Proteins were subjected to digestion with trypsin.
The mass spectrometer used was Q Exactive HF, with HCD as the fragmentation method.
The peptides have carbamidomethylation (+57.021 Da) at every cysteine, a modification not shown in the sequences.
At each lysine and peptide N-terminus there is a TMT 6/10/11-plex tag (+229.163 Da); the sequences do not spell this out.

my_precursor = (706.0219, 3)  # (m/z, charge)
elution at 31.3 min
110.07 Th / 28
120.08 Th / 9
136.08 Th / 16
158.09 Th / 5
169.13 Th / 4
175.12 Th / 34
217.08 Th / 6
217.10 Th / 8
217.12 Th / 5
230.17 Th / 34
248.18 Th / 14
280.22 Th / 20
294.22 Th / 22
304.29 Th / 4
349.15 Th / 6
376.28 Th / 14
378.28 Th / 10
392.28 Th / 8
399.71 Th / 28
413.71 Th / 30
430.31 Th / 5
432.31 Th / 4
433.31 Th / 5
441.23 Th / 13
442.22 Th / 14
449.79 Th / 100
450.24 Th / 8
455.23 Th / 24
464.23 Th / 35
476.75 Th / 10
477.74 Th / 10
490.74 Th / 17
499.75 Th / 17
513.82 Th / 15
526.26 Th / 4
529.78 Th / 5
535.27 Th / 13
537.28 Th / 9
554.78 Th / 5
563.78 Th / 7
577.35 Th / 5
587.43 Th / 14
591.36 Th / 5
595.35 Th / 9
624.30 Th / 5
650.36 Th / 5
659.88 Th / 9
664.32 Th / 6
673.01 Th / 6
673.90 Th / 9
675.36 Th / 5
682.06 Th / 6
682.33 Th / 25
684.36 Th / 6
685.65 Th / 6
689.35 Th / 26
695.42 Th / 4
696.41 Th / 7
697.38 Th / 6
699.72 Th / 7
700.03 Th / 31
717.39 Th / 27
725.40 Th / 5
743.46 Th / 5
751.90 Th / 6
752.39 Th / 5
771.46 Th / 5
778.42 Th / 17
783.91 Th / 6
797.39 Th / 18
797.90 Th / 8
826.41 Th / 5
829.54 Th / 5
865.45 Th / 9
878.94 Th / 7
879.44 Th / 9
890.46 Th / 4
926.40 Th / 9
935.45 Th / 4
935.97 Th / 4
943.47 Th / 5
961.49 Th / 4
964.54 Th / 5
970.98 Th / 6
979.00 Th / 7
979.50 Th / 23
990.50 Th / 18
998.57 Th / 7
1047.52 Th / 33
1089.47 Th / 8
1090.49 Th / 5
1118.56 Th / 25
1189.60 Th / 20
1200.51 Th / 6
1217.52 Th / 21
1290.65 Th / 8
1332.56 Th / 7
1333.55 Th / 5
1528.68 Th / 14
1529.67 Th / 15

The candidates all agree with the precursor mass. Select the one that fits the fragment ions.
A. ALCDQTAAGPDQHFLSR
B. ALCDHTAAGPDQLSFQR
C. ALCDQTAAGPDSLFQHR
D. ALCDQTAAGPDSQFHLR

B: ALCDHTAAGPDQLSFQR. The number of matched b and y ions is 2 for A, 16 for B, 2 for C and 2 for D.

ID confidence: 0.99
Peaks accounted for: 175.12 y1 +R, 537.28 y4 +SFQ, 650.36 y5 +L, 778.42 y6 +Q, 990.50 y8 +PD, 1047.52 y9 +G, 1118.56 y10 +A, 1189.60 y11 +A, 1290.65 y12 +T, 689.35 b4, 826.41 b5 +H, 413.71 b5++, 464.23 b6++ +T, 499.75 b7++ +A, 535.27 b8++ +A, 563.78 b9++ +G, 158.09 y1-NH3, 455.23 b6-H2O++, 490.74 b7-H2O++, 526.26 b8-H2O++, 554.78 b9-H2O++, 700.03 prec-H2O+++, 110.07 Imm-H, 120.08 Imm-F, 230.17 cleaved tag
Likely also present: KPVDQYEDCYLAR, charge 3, m/z 705.71; its peaks: 682.33 y5, 926.40 y7, 1089.47 y8, 1217.52 y9, 1332.56 y10, 1528.68 y12